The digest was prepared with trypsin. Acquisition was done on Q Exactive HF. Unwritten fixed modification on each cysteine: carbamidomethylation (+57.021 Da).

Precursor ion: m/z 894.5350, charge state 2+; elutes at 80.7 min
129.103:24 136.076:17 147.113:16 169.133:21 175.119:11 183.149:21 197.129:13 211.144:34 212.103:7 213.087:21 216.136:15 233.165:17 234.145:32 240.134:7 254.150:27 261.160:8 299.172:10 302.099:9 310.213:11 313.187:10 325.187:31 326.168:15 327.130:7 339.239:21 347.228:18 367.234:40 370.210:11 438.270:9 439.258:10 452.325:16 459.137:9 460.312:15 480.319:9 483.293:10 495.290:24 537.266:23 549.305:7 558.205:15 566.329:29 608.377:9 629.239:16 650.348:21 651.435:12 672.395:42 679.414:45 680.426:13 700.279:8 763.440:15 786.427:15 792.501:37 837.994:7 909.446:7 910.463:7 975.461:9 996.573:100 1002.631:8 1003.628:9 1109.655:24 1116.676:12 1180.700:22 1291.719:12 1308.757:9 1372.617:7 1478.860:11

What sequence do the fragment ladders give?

For the precursor at m/z 894.5350 in charge state 2+, the neutral mass is 1787.055 Da.

y series, C-terminal end first, starting from the mass of water plus a proton (19.018):
y1 147.113: +128.095 = K
y2 234.145: +87.032 = S
y3 347.228: +113.083 = L/I
y4 460.312: +113.084 = L/I
y6 672.395: +212.083 = a gap (could be D + P, in either order)
y? 996.573: +324.178 = an open gap
y? 1109.655: +113.082 = L/I
y? 1180.700: +71.045 = A
y? 1308.757: +128.057 = Q
y? 1478.860: +170.103 = a gap (could be A + V, or G + L/I, in either order)
Final y -> MH+: 309.20 = an open gap

The b-ion series, read from the N-terminus, with a start of 1.007 (one proton):
b2 211.144: +210.137 = a gap (could be L/I + P, in either order)
b3 310.213: +99.069 = V
b4 367.234: +57.021 = G
b5 480.319: +113.085 = L/I
b6 608.377: +128.058 = Q
b7 679.414: +71.037 = A
b8 792.501: +113.087 = L/I
b10 1002.631: +210.130 = a gap (could be L/I + P, in either order)
b11 1116.676: +114.045 = N

Sequence with mass gaps: [210.137]VGLQAL[210.130]N[212.083]LLSK. L is written for L/I.

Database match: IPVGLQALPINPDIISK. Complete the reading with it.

IP weighs 210.137, for the gap of 210.137.
PI weighs 210.137, for the gap of 210.130.
PD weighs 212.080, for the gap of 212.083.
The whole peptide comes to 1787.056 Da, against 1787.055 measured.

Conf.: near certain
Peak identities: y9 996.573, b7 679.414, y6 672.395, b4 367.234, b8 792.501, b2 211.144, y2 234.145, PIN internal 325.187, PVGLQA internal 566.329, PVG internal 254.150, y10 1109.655, y1-18 129.103, PVGLQ internal 495.290, PINPD internal 537.266, y11 1180.700, PINPDI internal 650.348, PD internal 213.087, a2 183.149, PV-28 internal 169.133, a4 339.239, y3 347.228, y1 147.113, a5 452.325, y2-18 216.136, y4 460.312, PV internal 197.129, y12-17 1291.719, b11 1116.676, y14 1478.860, GLQA internal 370.210, b3 310.213, PDII internal 439.258, GLQ internal 299.172, LQA internal 313.187, b5 480.319, LPIN internal 438.270, b6 608.377, y12 1308.757, b10 isotope 1003.628, b10 1002.631, NP internal 212.103, y16^2 837.994, NPD internal 327.130